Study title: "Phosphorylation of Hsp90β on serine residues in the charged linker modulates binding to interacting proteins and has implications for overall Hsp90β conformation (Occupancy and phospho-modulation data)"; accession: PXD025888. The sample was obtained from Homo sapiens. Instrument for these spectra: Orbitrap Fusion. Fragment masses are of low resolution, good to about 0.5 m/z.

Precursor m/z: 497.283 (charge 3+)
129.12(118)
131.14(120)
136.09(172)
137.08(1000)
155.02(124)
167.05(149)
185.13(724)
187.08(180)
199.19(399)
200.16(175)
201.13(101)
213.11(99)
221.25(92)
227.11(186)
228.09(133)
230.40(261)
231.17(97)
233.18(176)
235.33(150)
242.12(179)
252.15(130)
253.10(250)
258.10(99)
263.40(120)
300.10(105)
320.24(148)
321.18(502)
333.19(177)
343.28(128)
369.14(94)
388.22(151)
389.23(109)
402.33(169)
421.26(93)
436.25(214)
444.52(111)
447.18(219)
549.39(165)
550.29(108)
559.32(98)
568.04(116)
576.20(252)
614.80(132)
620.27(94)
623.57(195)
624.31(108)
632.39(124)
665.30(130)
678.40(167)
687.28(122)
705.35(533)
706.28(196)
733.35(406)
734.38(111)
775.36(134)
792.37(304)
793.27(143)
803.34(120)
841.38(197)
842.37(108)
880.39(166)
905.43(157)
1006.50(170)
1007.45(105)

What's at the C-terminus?
That is arginine (R).

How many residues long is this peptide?
The peptide is 12 residues long.

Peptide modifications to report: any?
Yes, modified as follows: a heavy SILAC label on K11 and a heavy SILAC label on R12.

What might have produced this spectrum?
{"ILQETLNELDK(+8)R(+10)": "99%"}

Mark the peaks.
185.13 [y1], 321.18 [y2], 199.19 [a2], 792.37 [y6], 436.25 [y3], 227.11 [b2], 1006.50 [y8], 678.40 [y5], 549.39 [y4], 905.43 [y7], 167.05 [y1-H2O], 793.27 [y6 isotope], 632.39 [y10^2], 1007.45 [y8 isotope]

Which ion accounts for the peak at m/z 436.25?
The ion observed at m/z 436.25 is y3. It represents the last 3 residues (DKR), charge 1+.